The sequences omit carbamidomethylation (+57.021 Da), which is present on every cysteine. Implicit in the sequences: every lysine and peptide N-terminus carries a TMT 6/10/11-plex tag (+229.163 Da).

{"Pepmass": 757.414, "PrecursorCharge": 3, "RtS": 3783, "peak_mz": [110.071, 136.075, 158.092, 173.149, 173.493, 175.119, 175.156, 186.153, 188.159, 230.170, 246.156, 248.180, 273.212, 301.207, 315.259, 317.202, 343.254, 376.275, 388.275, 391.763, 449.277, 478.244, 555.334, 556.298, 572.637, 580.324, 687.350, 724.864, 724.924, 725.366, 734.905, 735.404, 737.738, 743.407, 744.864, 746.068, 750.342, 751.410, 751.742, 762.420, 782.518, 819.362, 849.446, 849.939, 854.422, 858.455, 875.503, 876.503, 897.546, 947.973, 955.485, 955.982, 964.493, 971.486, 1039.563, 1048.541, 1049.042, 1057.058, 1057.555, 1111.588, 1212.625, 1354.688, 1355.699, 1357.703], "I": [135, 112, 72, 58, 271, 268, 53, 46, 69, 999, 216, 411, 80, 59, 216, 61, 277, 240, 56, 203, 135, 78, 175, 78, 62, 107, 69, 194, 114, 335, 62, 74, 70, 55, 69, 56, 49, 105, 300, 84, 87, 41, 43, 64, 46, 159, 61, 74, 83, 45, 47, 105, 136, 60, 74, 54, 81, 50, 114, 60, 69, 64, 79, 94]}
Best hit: IPDGERVDFDDIHRK
Assignment confidence: high
Molecular formula: C94[13C]8H162N26[15N]2O30 | Calculated mass: 2269.2221 Da | Matched intensity: 50% | Cleavages seen: 6 of 14 | Precursor neutral mass: 2269.220 Da
Fragment ions: 110.071: H immonium; 230.170: cleaved tag; 315.259: a1; 343.254: b1; 376.275: y1; 391.763: y4²⁺; 449.277: y5²⁺; 555.334: b3; 556.298: b8²⁺; 572.637: y12³⁺; 580.324: y7²⁺; 687.350: b10²⁺; 744.864: b11²⁺; 751.410: parent-H2O³⁺; 751.742: parent-NH3³⁺; 782.518: y4; 849.446: y12-H2O²⁺; 849.939: y12-NH3²⁺; 858.455: y12²⁺; 897.546: y5; 955.485: y14-H2O²⁺; 955.982: y14-NH3²⁺; 964.493: y14²⁺; 1111.588: b8

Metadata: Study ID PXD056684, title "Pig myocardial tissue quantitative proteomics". Organism of origin: Sus scrofa domesticus. Sample details: strain: Large White; material: myocardial tissue. Cleaved with trypsin. Acquisition details: instrument Orbitrap Fusion, fragmentation HCD.